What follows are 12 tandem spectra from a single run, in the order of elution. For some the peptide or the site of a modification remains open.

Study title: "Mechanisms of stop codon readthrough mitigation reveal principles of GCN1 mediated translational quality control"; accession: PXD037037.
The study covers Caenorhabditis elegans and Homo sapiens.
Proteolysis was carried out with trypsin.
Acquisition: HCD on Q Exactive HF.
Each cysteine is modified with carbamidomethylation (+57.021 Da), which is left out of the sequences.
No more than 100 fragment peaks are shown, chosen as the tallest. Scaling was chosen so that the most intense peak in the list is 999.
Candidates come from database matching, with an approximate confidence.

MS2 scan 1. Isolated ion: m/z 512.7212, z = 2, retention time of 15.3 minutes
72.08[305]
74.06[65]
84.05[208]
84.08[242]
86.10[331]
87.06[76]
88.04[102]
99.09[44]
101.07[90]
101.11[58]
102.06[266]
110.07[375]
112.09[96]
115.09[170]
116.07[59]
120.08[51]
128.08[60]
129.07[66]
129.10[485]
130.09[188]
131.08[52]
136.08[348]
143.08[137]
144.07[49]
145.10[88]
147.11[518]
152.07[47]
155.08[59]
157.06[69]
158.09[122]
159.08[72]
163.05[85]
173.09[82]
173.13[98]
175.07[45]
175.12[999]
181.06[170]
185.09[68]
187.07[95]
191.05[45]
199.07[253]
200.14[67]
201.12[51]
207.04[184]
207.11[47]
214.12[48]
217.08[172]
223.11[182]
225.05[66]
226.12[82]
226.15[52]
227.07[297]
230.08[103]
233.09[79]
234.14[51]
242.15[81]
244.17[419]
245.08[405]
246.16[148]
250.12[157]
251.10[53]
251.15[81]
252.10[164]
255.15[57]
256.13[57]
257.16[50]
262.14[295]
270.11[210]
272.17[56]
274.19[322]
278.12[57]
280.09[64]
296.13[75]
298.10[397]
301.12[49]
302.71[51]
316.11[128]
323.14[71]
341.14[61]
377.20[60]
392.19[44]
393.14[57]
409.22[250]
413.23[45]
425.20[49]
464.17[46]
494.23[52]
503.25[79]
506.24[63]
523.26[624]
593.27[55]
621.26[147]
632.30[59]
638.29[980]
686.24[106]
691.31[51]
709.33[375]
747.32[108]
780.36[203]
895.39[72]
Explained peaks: y1 +R at 175.12 | y2 +A at 246.16 | y3 +Y at 409.22 | y4 +N at 523.26 | y5 +N(deam) at 638.29 | y6 +A at 709.33 | y7 +A at 780.36 | y8 +D at 895.39 | b2 +ED at 245.08 | b3 +A at 316.11 | y1-NH3 at 158.09 | y3-NH3 at 392.19 | y4-NH3 at 506.24 | y5-NH3 at 621.26 | b2-H2O at 227.07 | b3-H2O at 298.10 | a1 at 102.06 | a2 at 217.08 | internal AA-CO at 115.09 | internal AA at 143.08 | internal DA-CO at 159.08 | internal DA at 187.07 | internal N(deam)N at 230.08 | internal NY-CO at 250.12 | internal NY at 278.12 | internal AN(deam)N at 301.12 | Imm-E-H2O at 84.05 | Imm-N at 87.06 | Imm-D at 88.04 | Imm-R-NH3 at 112.09 | Imm-Y at 136.08
Best candidate: EDAAN(deam)NYAR (confidence 99%)
Bonds covered: 8 of 8
Neutral mass: 1023.428 Da
Order not shown by the fragments: none

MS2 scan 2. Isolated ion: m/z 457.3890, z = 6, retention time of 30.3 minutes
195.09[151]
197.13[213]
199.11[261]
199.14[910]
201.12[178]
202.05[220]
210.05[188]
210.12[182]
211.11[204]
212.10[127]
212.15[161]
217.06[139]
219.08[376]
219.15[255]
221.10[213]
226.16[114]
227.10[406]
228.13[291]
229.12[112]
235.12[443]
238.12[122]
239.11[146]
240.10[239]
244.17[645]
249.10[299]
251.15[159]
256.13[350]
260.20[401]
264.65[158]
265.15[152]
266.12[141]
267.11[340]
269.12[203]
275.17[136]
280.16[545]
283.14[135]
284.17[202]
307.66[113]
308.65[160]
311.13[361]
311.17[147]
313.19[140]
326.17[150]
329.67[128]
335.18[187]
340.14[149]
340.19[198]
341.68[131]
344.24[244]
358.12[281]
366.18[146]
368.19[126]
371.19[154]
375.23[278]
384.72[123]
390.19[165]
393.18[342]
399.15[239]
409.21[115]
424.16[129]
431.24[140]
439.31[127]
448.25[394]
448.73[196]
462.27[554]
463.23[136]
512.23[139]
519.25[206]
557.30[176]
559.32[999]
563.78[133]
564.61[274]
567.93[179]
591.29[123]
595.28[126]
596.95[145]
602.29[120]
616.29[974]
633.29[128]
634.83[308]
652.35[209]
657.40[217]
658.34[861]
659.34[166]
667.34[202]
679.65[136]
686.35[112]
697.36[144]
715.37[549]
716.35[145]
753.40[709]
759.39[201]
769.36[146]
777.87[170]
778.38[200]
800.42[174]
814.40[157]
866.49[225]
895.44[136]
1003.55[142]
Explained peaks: y3 +TVR at 375.23 | y4 +S at 462.27 | y5 +P at 559.32 | y5++ at 280.16 | y7 +GH at 753.40 | y8 +I at 866.49 | y9 +H at 1003.55 | y11++ +HQ at 634.83 | y15++ at 777.87 | y16+++ +H at 564.61 | y17+++ +P at 596.95 | b3 +GVA at 228.13 | y7-H2O++ at 368.19 | y10-H2O++ at 557.30 | y15-NH3++ at 769.36 | b3-H2O at 210.12 | b4-CH4SO at 311.17 | internal PVE at 326.17 | internal VEH at 366.18 | internal PVEH at 463.23
Best candidate: GVAM(ox)NPVEHPHGGGN(deam)HQHIGHPSTVR (confidence 40%); else GVAMNPVEHP(ox)HGGGN(deam)HQHIGHPSTVR (confidence 10%); else GVAMNP(ox)VEHPHGGGN(deam)HQHIGHPSTVR (confidence 10%); else GVAM(ox)N(deam)PVEHPHGGGNHQHIGHPSTVR (confidence 5%)
The fragments leave the site open.
Neutral mass: 2738.290 Da

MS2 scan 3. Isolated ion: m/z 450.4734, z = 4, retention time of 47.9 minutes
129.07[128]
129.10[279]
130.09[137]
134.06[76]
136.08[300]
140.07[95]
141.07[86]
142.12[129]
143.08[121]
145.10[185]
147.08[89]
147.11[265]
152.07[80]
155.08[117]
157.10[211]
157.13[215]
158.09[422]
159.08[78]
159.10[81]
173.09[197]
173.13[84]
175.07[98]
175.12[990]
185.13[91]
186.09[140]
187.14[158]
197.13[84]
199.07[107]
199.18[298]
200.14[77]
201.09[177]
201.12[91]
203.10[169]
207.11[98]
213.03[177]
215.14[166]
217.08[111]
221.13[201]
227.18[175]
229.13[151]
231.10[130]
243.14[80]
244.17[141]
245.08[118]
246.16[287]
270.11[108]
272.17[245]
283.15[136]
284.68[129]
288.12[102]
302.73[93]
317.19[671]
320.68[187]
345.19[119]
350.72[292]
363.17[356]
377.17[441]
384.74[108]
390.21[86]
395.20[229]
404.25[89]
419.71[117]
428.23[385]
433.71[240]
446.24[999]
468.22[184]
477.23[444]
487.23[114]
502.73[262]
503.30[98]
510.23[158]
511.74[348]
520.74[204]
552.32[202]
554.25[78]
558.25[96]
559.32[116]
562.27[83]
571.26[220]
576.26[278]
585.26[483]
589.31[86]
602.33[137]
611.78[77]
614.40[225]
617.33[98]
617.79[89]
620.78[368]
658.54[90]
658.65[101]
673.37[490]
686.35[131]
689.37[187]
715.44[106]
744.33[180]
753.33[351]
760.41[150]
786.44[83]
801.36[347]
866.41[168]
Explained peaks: y1 +R at 175.12 | y2 +A at 246.16 | y3 +A at 317.19 | y3++ at 159.10 | y4 +E at 446.24 | y5 +L at 559.32 | y11+++ at 395.20 | b4 at 487.23 | b6 +EH at 753.33 | b6++ at 377.17 | b7 +L at 866.41 | b7++ at 433.71 | b8++ +S at 477.23 | b9++ +S at 520.74 | b10++ +E at 585.26 | b11++ +A at 620.78 | y1-NH3 at 158.09 | y2-NH3 at 229.13 | y4-H2O at 428.23 | b8-H2O++ at 468.22 | b9-H2O++ at 511.74 | b10-H2O++ at 576.26 | b11-H2O++ at 611.78 | internal AA at 143.08 | internal SS-CO at 147.08 | internal AL-CO at 157.13 | internal EA-CO at 173.09 | internal LS-CO at 173.13 | internal SS at 175.07 | internal AL at 185.13 | internal SE-H2O at 199.07 | internal EA at 201.09 | internal LS at 201.12 | internal LE-CO at 215.14 | internal SE at 217.08 | internal LE at 243.14 | internal SEA-H2O at 270.11 | internal SEA at 288.12
Best candidate: SNEREHLSSEALEAAR (confidence 99%)
Bonds covered: 12 of 15
Protein: Large ribosomal subunit protein uL16 (rpl-10L, Q09533)
Protein's organism: Caenorhabditis elegans
Neutral mass: 1797.864 Da
Order not shown by the fragments: S1-R4

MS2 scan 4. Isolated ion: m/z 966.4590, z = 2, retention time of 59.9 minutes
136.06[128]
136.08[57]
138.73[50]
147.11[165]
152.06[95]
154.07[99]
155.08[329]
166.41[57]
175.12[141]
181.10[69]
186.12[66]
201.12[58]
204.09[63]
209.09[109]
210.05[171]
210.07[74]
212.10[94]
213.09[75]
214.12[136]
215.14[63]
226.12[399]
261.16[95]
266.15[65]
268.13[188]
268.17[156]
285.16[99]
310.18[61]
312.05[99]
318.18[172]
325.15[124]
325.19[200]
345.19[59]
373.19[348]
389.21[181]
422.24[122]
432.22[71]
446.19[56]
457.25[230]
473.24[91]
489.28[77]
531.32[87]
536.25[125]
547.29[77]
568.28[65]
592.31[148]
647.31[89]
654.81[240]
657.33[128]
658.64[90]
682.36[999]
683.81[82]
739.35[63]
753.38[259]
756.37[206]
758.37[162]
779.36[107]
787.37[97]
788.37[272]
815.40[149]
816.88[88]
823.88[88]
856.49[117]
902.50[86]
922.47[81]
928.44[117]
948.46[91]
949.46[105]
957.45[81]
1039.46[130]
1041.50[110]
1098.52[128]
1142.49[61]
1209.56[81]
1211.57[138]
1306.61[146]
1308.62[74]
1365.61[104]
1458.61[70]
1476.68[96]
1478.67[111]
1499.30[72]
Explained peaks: none made
Best candidate: unknown
Neutral mass: 1930.903 Da

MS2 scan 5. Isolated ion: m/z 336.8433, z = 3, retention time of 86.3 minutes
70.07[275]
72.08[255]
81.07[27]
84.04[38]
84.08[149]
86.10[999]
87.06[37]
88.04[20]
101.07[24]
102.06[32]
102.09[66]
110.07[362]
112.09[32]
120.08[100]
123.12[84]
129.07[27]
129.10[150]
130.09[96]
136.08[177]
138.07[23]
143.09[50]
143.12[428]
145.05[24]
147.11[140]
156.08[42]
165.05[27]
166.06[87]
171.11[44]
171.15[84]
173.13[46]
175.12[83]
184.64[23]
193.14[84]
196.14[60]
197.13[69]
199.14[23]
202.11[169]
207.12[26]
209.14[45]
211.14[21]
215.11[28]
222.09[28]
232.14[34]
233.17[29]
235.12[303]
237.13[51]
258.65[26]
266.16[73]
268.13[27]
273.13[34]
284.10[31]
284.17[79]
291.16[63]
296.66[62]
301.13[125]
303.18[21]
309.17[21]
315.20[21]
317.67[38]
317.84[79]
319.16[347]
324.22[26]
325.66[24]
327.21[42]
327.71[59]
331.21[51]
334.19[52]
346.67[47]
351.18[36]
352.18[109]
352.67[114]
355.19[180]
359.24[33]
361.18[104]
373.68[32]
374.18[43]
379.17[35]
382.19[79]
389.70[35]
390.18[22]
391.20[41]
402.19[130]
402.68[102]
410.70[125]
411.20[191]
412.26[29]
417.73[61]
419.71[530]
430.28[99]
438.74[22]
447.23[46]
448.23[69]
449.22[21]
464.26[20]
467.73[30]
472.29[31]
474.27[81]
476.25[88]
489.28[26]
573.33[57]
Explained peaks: none made
Best candidate: none found
Neutral mass: 1007.508 Da

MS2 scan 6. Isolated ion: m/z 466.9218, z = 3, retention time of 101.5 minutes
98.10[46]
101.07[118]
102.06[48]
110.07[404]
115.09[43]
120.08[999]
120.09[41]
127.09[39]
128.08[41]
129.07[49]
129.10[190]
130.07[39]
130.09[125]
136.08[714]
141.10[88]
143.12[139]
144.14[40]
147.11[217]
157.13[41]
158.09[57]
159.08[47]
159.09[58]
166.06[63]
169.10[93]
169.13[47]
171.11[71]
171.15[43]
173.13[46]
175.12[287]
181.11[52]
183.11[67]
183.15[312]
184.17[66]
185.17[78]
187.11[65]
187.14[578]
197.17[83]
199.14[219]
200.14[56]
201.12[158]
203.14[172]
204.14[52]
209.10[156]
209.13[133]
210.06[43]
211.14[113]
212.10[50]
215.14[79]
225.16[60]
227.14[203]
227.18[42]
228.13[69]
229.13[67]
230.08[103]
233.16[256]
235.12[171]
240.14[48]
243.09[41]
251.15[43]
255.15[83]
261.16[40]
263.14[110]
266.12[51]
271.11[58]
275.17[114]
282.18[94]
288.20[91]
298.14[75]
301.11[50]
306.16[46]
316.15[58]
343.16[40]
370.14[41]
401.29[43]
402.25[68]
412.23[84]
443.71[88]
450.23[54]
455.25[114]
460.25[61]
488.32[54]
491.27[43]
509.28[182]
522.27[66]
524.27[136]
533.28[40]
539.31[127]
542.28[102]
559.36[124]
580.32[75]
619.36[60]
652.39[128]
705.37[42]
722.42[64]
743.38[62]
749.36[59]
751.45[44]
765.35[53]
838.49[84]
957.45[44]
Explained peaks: y1 +R at 175.12 | y2 +L at 288.20 | y3 +N at 402.25 | y4 +H at 539.31 | y5 +L at 652.39 | y6 +V at 751.45 | y7 +S at 838.49 | b2 +FL at 261.16 | y1-NH3 at 158.09 | a2 at 233.16 | internal NDA at 301.11 | internal LND at 343.16 | Imm-H at 110.07 | Imm-F at 120.08
Best candidate: FLNDASVLHNLR (confidence 98%)
Bonds covered: 8 of 11
Neutral mass: 1397.744 Da
Order not shown by the fragments: F1-L2, N3-A5

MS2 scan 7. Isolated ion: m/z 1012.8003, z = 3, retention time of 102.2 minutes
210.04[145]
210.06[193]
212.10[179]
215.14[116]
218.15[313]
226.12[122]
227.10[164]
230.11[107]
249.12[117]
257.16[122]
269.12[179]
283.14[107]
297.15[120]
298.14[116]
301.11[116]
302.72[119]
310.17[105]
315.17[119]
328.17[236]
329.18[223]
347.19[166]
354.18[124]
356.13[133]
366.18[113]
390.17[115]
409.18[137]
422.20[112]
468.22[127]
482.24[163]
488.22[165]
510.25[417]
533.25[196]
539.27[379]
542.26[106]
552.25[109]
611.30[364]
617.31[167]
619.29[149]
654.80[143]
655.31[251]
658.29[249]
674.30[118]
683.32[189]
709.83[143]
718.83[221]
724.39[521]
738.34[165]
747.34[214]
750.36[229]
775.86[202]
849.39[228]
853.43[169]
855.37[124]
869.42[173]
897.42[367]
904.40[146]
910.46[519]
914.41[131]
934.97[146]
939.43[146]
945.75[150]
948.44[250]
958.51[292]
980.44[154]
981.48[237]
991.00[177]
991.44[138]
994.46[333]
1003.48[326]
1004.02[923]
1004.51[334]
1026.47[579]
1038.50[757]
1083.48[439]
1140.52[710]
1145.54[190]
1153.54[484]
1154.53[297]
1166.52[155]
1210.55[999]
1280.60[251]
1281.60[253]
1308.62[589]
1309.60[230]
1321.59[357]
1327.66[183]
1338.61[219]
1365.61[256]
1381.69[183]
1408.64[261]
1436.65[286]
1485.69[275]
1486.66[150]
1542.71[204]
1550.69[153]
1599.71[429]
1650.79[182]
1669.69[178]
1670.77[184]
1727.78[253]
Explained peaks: y2 +AK at 218.15 | y3 +E at 347.19 | y4 +Y at 510.25 | y5 +T at 611.30 | y6 +L at 724.39 | y7 +E at 853.43 | y8 +G at 910.46 | y9 +A at 981.48 | y10 +G at 1038.50 | y11 +N(deam) at 1153.54 | y12 +G at 1210.55 | y13 +Q at 1338.61 | y14 +F at 1485.69 | y15 +G at 1542.71 | y16 +G at 1599.71 | y17 +A at 1670.77 | y18 +G at 1727.78 | y20++ +PA at 948.44 | b4 at 328.17 | b6 +PG at 482.24 | b7 +G at 539.27 | b10 +PGG at 750.36 | b11 +F at 897.42 | b12 +E at 1026.47 | b13 +G at 1083.48 | b13++ at 542.26 | b14 +G at 1140.52 | b15++ +P at 619.29 | b16 +A at 1308.62 | b16++ at 654.80 | b17 +G at 1365.61 | b17++ at 683.32 | b18 +A at 1436.65 | b18++ at 718.83 | b19++ +G at 747.34 | b20 +G at 1550.69 | b20++ at 775.86 | b21++ +F at 849.39 | y3-H2O at 329.18 | y5-H2O++ at 297.15 | y6-NH3++ at 354.18 | y13-NH3 at 1321.59 | y20-H2O++ at 939.43 | b13-H2O++ at 533.25 | b17-H2O++ at 674.30 | b18-H2O++ at 709.83 | b19-H2O++ at 738.34 | b22-H2O++ at 904.40 | internal GGP at 212.10 | internal LT at 215.14 | internal GPA at 226.12 | internal GGPG at 269.12 | internal QGN(deam) at 301.11 | b16++ isotope at 655.31
Best candidate: GRGGPGGPGGFEGGPAGAGGFQGN(deam)GAGELTYEAK as its M+1 isotope (confidence 90%)
Bonds covered: 26 of 33
Protein: Transthyretin-like family protein (ttr-50, G5EE48)
Protein's organism: Caenorhabditis elegans
Neutral mass: 3035.379 Da (M+1 peak)
Order not shown by the fragments: G1-G4, P5-G6, P8-G10, A33-K34

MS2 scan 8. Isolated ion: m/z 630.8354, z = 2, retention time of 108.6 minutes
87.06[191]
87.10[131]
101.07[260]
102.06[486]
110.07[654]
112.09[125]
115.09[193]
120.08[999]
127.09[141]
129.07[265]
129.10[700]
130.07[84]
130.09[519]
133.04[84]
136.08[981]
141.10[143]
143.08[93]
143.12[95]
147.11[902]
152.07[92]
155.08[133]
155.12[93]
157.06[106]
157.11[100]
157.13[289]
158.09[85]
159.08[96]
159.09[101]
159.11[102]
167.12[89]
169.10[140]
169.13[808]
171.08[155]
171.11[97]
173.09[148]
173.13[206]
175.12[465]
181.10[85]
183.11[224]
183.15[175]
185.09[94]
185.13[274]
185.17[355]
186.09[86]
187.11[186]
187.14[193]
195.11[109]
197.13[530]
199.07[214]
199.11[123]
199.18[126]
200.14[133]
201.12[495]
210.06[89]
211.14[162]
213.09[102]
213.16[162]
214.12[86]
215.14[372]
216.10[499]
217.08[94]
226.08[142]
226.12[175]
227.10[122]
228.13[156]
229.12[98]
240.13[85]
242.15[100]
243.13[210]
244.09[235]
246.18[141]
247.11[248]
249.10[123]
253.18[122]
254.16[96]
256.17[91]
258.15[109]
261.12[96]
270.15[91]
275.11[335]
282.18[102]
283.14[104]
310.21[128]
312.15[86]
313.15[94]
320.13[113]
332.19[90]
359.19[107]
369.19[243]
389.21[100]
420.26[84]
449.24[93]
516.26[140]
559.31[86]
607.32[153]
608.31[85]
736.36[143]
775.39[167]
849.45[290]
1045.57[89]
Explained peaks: y1 +K at 147.11 | y3 +NA at 332.19 | y4 +G at 389.21 | y6 +AF at 607.32 | y7 +E at 736.36 | y8 +L at 849.45 | y10 +PV at 1045.57 | b2 +TN at 216.10 | b3 +P at 313.15 | y1-H2O at 129.10 | y1-NH3 at 130.09 | y2-H2O at 200.14 | y2-NH3 at 201.12 | b2-NH3 at 199.07 | internal PVL at 310.21 | Imm-N at 87.06 | Imm-E at 102.06 | Imm-F at 120.08
Best candidate: TNPVLEAFGNAK (confidence 99%)
Bonds covered: 8 of 11
Neutral mass: 1259.656 Da
Order not shown by the fragments: T1-N2, A7-F8, N10-A11

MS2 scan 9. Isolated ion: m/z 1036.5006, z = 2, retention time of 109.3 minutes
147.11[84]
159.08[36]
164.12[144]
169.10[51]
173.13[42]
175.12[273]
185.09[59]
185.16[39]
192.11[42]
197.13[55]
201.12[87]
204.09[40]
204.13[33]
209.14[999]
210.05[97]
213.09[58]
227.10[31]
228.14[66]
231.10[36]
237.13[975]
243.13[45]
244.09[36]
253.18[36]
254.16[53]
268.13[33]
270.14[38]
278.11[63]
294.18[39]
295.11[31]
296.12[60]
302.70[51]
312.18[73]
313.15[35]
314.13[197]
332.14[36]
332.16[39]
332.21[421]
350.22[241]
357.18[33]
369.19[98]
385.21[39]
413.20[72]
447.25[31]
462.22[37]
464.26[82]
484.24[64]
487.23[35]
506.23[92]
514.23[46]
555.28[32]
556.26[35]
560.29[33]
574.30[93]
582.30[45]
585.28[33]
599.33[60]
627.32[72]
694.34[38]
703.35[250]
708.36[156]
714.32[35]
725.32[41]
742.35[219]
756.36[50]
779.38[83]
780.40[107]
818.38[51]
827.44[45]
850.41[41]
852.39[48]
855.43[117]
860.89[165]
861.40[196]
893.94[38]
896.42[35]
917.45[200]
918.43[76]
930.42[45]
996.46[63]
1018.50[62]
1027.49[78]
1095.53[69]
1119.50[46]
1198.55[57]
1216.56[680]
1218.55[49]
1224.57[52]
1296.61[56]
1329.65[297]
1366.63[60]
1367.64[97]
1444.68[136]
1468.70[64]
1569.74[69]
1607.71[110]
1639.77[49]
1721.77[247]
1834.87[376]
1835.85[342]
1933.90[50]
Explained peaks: y1 +R at 175.12 | y2 +H at 312.18 | y4 +YV at 574.30 | y5 +E at 703.35 | y6 +D at 818.38 | y7 +V at 917.45 | y9 +SD at 1119.50 | y10 +P at 1216.56 | y11 +L at 1329.65 | y12 +D at 1444.68 | y13 +Y at 1607.71 | y14 +N at 1721.77 | y14++ at 861.40 | y15 +I at 1834.87 | y16 +V at 1933.90 | b2 +HV at 237.13 | b3 +I at 350.22 | b4 +N at 464.26 | b5 +Y at 627.32 | b6 +D at 742.35 | b7 +L at 855.43 | y10-H2O at 1198.55 | y12-NH3++ at 714.32 | y14-H2O++ at 852.39 | b3-H2O at 332.21 | b6-NH3 at 725.32 | a2 at 209.14 | a5 at 599.33 | a7 at 827.44 | prec-NH3++ at 1027.49 | internal PS at 185.09 | internal IN at 228.14 | internal NY at 278.11 | internal DLPS at 413.20 | internal INYD at 506.23
Best candidate: HVINYDLPSDVDEYVHR as its M+1 isotope (confidence 99%)
Bonds covered: 14 of 16
Protein: ATP-dependent RNA helicase laf-1 (laf-1, D0PV95)
Protein's organism: Caenorhabditis elegans
Neutral mass: 2070.987 Da (M+1 peak)
Order not shown by the fragments: S9-D10, Y14-V15

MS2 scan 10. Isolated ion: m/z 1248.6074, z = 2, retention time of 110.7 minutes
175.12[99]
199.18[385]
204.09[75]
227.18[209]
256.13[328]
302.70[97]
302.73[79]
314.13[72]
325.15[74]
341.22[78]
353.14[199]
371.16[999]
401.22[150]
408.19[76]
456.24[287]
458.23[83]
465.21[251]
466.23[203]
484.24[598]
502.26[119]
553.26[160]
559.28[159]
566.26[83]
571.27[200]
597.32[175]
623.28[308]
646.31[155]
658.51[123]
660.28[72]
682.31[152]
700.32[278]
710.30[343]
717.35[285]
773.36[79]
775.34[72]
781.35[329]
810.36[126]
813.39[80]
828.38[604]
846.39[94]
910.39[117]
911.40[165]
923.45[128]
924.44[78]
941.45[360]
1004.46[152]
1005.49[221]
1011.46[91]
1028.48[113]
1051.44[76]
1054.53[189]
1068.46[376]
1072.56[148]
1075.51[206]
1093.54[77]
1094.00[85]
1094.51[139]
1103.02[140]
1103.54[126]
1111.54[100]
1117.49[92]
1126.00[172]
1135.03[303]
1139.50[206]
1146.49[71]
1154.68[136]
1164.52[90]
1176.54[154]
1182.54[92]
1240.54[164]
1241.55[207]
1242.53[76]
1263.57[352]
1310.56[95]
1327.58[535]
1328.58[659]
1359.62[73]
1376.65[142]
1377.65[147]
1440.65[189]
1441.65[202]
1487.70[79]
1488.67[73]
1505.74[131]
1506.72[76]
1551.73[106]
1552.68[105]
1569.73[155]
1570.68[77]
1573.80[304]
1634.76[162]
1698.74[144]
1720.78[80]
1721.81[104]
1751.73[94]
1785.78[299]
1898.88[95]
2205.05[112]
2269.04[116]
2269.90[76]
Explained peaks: y3 +NM(ox)K at 408.19 | y4 +G at 465.21 | y5 +T at 566.26 | y6 +G at 623.28 | y7 +S at 710.30 | y8 +A at 781.35 | y9 +E at 910.39 | y11 +GT at 1068.46 | y12 +A at 1139.50 | y13 +T at 1240.54 | y14 +S at 1327.58 | y15 +I at 1440.65 | y16 +Q(deam) at 1569.73 | y17 +E at 1698.74 | y18 +S at 1785.78 | y19 +L at 1898.88 | y23 at 2269.04 | y23++ at 1135.03 | b2 +II at 227.18 | b6 at 597.32 | y4-CH4SO at 401.22 | y5-CH4SO at 502.26 | y6-CH4SO at 559.28 | y7-CH4SO at 646.31 | y11-CH4SO at 1004.46 | y11-NH3 at 1051.44 | y12-CH4SO at 1075.51 | y14-CH4SO at 1263.57 | y14-NH3 at 1310.56 | y16-NH3 at 1552.68 | y17-CH4SO at 1634.76 | y23-CH4SO++ at 1103.02 | y23-H2O++ at 1126.00 | y24-H2O++ at 1182.54 | a2 at 199.18 | internal PAS at 256.13 | internal PASD at 371.16 | internal PASDL at 484.24 | internal PASDLS at 571.27 | y13 isotope at 1241.55 | y14 isotope at 1328.58 | y15 isotope at 1441.65
Best candidate: IIPASDLSEQ(deam)ISTAGTEASGTGNM(ox)K as its M+1 isotope (confidence 80%); else IIPASDLSEQISTAGTEASGTGNM(ox)K as its M+2 isotope (confidence 10%)
The 1 Da shift has two readings: isotope or deamidation.
Protein: Alpha-1,4 glucan phosphorylase (pygl-1, Q9N5U1)
Protein's organism: Caenorhabditis elegans
Neutral mass: 2495.200 Da (M+1 peak)

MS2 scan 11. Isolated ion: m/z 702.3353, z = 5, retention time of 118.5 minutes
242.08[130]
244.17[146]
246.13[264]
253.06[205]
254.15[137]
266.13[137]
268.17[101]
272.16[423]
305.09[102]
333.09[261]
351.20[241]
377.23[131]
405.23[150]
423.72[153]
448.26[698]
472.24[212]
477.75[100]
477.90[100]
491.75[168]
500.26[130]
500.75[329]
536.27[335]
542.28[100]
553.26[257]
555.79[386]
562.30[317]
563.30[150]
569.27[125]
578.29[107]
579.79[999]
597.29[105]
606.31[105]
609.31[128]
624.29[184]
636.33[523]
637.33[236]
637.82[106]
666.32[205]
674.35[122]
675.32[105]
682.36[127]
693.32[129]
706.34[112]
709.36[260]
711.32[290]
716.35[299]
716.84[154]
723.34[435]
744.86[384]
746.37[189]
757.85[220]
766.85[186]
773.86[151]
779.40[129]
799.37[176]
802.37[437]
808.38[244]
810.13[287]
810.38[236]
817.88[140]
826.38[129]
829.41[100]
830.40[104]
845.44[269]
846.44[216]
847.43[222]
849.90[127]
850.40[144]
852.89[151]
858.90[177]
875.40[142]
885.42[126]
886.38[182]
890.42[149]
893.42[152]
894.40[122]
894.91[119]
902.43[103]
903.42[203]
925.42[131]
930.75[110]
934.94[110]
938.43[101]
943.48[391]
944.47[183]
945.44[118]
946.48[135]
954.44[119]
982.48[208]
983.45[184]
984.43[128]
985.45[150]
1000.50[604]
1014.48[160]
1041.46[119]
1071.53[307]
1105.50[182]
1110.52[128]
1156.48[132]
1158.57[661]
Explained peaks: y3 +FGK at 351.20 | y4 +P at 448.26 | y5 +N at 562.30 | y6 +F at 709.36 | y7 +H at 846.44 | y7++ at 423.72 | y8 +P at 943.48 | y8++ at 472.24 | y9 +G at 1000.50 | y9++ at 500.75 | y10 +A at 1071.53 | y10++ at 536.27 | y11 +S at 1158.57 | y11++ at 579.79 | y12++ +I at 636.33 | y13++ +C at 716.35 | y13+++ at 477.90 | y14++ +G at 744.86 | y15++ +N(deam) at 802.37 | y16++ +T at 852.89 | b3 +GLT at 272.16 | b16++ at 858.90 | b17++ +S at 902.43 | y7-NH3 at 829.41 | b3-H2O at 254.15 | b10-H2O++ at 500.26 | b13-H2O++ at 682.36 | b16-H2O++ at 849.90 | b16-NH3++ at 850.40 | b17-H2O++ at 893.42 | a3 at 244.17 | internal HQ at 266.13 | internal PGL at 268.17 | internal N(deam)GC at 333.09 | internal PGLH at 405.23 | y7 isotope at 847.43
Best candidate: GLTPGLHGFHVHQYGDSTN(deam)GCISAGPHFNPFGK (confidence 95%)
Bonds covered: 16 of 32
Protein: Superoxide dismutase [Cu-Zn] (sod-1, P34697)
Protein's organism: Caenorhabditis elegans
Neutral mass: 3506.640 Da
Order not shown by the fragments: G1-T3, P4-D16, F31-K33

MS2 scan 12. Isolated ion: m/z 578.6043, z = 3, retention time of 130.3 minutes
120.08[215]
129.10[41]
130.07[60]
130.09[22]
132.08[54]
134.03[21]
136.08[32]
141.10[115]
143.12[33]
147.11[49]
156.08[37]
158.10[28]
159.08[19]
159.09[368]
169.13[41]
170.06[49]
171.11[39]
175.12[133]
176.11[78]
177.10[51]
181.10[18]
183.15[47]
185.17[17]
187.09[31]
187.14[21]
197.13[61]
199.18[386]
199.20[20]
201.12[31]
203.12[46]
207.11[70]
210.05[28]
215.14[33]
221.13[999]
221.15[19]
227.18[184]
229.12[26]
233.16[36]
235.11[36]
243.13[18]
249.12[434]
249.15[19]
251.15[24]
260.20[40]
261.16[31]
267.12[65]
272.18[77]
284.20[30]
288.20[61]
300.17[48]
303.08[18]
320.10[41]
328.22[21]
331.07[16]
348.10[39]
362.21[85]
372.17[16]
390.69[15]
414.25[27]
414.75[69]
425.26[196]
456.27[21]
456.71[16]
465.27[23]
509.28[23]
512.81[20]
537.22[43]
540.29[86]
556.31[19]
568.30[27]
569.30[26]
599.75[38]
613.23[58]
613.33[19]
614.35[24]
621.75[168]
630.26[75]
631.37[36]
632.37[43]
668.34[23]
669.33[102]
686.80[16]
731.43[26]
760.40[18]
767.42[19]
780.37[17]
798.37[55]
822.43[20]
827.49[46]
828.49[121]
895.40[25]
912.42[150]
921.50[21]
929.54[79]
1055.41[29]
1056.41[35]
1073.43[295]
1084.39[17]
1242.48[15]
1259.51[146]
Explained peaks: y1 +R at 175.12 | y2 +L at 288.20 | y3 +H at 425.26 | y4 +D at 540.29 | y5 +E at 669.33 | y6 +E at 798.37 | y8 +CN(deam) at 1073.43 | y8++ at 537.22 | y9 +W at 1259.51 | y9++ at 630.26 | y10++ +I at 686.80 | b2 +TF at 249.12 | b3 +L at 362.21 | y6-H2O at 780.37 | y6-H2O++ at 390.69 | y7-H2O at 895.40 | y8-H2O at 1055.41 | y8-NH3 at 1056.41 | y9-NH3 at 1242.48 | y9-NH3++ at 621.75 | a2 at 221.13 | internal LI-CO at 199.18 | internal LI at 227.18 | internal FL-CO at 233.16 | internal HL at 251.15 | internal FL at 261.16 | internal IW-CO at 272.18 | internal IW at 300.17 | Imm-F at 120.08 | Imm-W at 159.09
Best candidate: TFLIWCN(deam)EEDHLR (confidence 99%)
Bonds covered: 10 of 12
Protein: Probable arginine kinase F46H5.3 (F46H5.3, Q10454)
Protein's organism: Caenorhabditis elegans
Neutral mass: 1732.791 Da
Order not shown by the fragments: T1-F2, C6-N7